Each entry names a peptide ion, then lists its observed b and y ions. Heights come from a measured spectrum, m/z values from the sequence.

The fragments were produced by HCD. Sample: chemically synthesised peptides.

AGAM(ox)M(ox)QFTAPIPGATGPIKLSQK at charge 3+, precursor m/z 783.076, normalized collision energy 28
129.066=1 b2
147.113=2 y1
200.103=2 b3
275.171=1 y2
347.138=5 b4
362.203=3 y3
407.263=2 y7++
435.774=3 y8++
475.287=2 y4
486.298=3 y9++
494.174=3 b5
521.816=2 y10++
550.327=2 y11++
598.854=100 y12++
603.382=2 y5
622.232=3 b6
655.396=1 y13++
703.922=13 y14++
739.440=7 y15++
769.301=4 b7
789.964=9 y16++
813.519=5 y7
863.499=8 y17++
870.348=4 b8
870.541=7 y8
927.528=5 y18++
941.386=19 b9
971.588=6 y9
1001.046=4 y19++
1042.625=2 y10
1099.647=5 y11
1151.522=10 b11
1196.700=31 y12
1406.837=2 y14

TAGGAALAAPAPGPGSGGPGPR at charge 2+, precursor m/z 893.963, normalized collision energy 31
173.092=2 b2
175.119=2 y1
230.114=1 b3
272.172=2 y2
287.135=2 b4
358.172=6 b5
426.246=4 y4
429.209=10 b6
468.238=6 y11++
503.757=1 y12++
540.289=3 y6
542.293=9 b7
552.283=2 y13++
587.802=2 y14++
613.330=10 b8
627.321=1 y7
684.367=6 b9
781.395=4 y9
838.417=2 y10
852.457=1 b11
935.469=26 y11
1006.506=5 y12
1103.559=100 y13
1174.596=27 y14
1245.633=23 y15
1247.638=4 b16
1358.718=6 y16
1429.755=3 y17

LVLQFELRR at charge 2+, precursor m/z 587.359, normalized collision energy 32
175.119=100 y1
213.160=72 b2
326.244=10 b3
424.741=12 y6++
444.304=13 y3
481.283=66 y7++
530.817=30 y8++
720.415=12 y5
848.474=11 y6
961.558=14 y7
999.599=22 b8

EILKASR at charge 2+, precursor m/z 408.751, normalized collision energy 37
175.119=37 y1
231.145=24 y4++
262.151=21 y2
333.188=96 y3
461.283=100 y4

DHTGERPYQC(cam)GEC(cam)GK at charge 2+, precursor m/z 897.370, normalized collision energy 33
147.113=8 y1
204.134=27 y2
253.093=81 b2
354.141=21 b3
364.165=78 y3
493.208=7 y4
540.205=9 b5
550.229=18 y5
696.306=25 b6
710.260=22 y6
715.791=14 b12++
771.327=27 y13++
795.807=10 b13++
824.317=10 b14++
839.857=100 y14++
956.422=7 b8
1084.481=16 b9
1098.434=20 y9
1244.511=5 b10
1383.578=5 y11
1430.575=23 b12
1440.599=24 y12
1541.647=15 y13
1647.627=6 b14

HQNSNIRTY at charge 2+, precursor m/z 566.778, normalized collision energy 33
182.081=8 y1
266.125=36 b2
283.129=5 y2
425.718=7 b7++
439.230=7 y3
552.314=8 y4
581.243=6 b5
666.357=7 y5
694.327=6 b6
753.389=16 y6
867.432=100 y7
995.490=88 y8

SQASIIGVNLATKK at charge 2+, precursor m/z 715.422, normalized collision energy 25
147.113=5 y1
216.098=48 b2
275.208=4 y2
287.135=26 b3
374.167=15 b4
376.255=8 y3
447.293=5 y4
487.251=18 b5
560.377=2 y5
572.358=17 y11++
600.335=10 b6
607.877=39 y12++
657.357=7 b7
671.906=2 y13++
674.420=12 y6
756.425=5 b8
773.488=13 y7
830.509=91 y8
943.594=100 y9
983.552=2 b10
1054.589=2 b11
1056.678=23 y10
1143.710=39 y11
1214.747=49 y12

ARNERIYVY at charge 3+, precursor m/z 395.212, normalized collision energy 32
182.081=84 y1
228.146=4 b2
281.150=3 y2
314.170=96 b5++
370.712=41 b6++
452.243=100 b7++
471.231=8 b4
501.778=10 b8++
627.332=4 b5
740.416=2 b6
903.480=11 b7

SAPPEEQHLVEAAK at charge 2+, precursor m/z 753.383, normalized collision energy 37
147.113=44 y1
159.076=10 b2
218.150=42 y2
256.129=5 b3
289.187=43 y3
353.182=2 b4
384.224=1 y7++
418.230=34 y4
482.225=3 b5
512.775=2 y9++
517.298=20 y5
577.296=7 y10++
609.293=3 b11++
625.822=70 y11++
630.382=21 y6
674.349=100 y12++
767.441=27 y7
876.385=2 b8
895.500=9 y8
989.469=3 b9
1024.542=15 y9
1088.537=2 b10
1153.585=14 y10
1250.638=41 y11
1347.690=7 y12

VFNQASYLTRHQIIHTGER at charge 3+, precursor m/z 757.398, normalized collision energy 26
175.119=30 y1
247.144=22 b2
361.183=18 y3
361.187=18 b3
489.246=16 b4
599.290=14 y5
659.339=20 b11++
712.374=17 y6
723.368=16 b12++
812.439=29 y13++
825.458=13 y7
855.955=74 y14++
891.474=100 y15++
955.503=27 y16++
955.505=27 b16++
1012.525=58 y17++
1086.059=12 y18++

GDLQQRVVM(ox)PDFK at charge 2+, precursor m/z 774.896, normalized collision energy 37
147.113=42 y1
173.056=3 b2
286.140=8 b3
294.181=100 y2
349.683=3 b6++
399.217=3 b7++
409.208=8 y3
414.198=4 b4
448.751=1 b8++
506.261=35 y4
542.257=3 b5
653.296=4 y5
688.871=3 y11++
698.358=23 b6
797.426=16 b7
851.433=3 y7
896.495=34 b8
1043.530=17 b9
1135.593=2 y9
1255.610=14 b11
1402.678=1 b12

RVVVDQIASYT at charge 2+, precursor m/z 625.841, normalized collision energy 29
120.066=13 y1
256.177=2 b2
283.129=55 y2
285.174=2 b5++
349.203=26 b6++
355.245=9 b3
370.161=6 y3
405.745=52 b7++
441.198=4 y4
441.264=25 b8++
454.314=15 b4
484.780=11 b9++
554.282=1 y5
566.311=1 b10++
569.341=27 b5
697.399=100 b6
810.483=42 b7
881.520=60 b8
968.552=67 b9
1131.616=8 b10

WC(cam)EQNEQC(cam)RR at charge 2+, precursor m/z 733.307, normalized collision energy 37
175.119=100 y1
347.117=50 b2
431.701=10 y6++
476.160=21 b3
491.251=10 y3
495.730=66 y7++
560.252=34 y8++
619.309=15 y4
640.267=61 y9++
646.251=8 b9++
1119.496=9 y8
1291.494=15 b9

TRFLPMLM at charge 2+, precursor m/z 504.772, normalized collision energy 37
150.058=54 y1
258.156=7 b2
259.658=2 b4++
263.142=19 y2
308.184=11 b5++
373.705=1 b6++
405.224=11 b3
491.236=2 y4
518.309=64 b4
604.320=2 y5
615.361=7 b5
746.402=100 b6
859.486=15 b7